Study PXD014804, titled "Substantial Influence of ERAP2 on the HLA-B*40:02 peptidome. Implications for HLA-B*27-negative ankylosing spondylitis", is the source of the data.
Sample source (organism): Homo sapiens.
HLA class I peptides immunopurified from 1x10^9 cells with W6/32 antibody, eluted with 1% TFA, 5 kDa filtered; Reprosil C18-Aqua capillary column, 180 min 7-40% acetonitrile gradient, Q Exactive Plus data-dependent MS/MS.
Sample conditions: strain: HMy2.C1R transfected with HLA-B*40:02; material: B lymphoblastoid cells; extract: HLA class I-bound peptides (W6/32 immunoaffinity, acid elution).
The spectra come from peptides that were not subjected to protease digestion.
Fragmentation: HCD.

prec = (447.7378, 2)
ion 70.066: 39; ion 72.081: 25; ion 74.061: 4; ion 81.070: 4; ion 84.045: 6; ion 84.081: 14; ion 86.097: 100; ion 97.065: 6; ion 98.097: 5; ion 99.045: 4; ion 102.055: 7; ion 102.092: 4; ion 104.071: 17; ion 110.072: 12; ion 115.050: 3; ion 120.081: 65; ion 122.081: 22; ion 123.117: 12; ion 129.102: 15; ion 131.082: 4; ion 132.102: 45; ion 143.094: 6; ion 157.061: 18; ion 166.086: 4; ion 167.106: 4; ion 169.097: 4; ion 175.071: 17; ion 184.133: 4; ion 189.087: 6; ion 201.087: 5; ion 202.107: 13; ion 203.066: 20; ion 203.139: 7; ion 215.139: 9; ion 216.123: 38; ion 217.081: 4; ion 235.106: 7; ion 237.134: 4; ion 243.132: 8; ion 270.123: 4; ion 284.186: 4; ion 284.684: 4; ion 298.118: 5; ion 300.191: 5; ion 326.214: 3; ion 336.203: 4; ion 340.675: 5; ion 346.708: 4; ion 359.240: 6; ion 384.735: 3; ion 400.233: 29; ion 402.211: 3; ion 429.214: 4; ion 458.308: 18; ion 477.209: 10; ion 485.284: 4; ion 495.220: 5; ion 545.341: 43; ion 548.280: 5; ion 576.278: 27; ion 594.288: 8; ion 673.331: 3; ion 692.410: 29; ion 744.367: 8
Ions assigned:
86.097 → Imm-L/I
120.081 → Imm-F
132.102 → y1
545.341 → y5
692.410 → y6
72.081 → Imm-V
203.066 → b2
458.308 → y4
175.071 → a2
235.106 → FS internal
203.139 → y2
359.240 → y3
346.708 → y6++
Putative IDs:
#1 SDFSVRAL (confidence 99%)
PTMs: none
Mass error: +0.4 ppm
Matched intensity: 46%
Bonds covered: 6 of 7
Neutral mass: 893.461 Da
Order taken from the database: S1-D2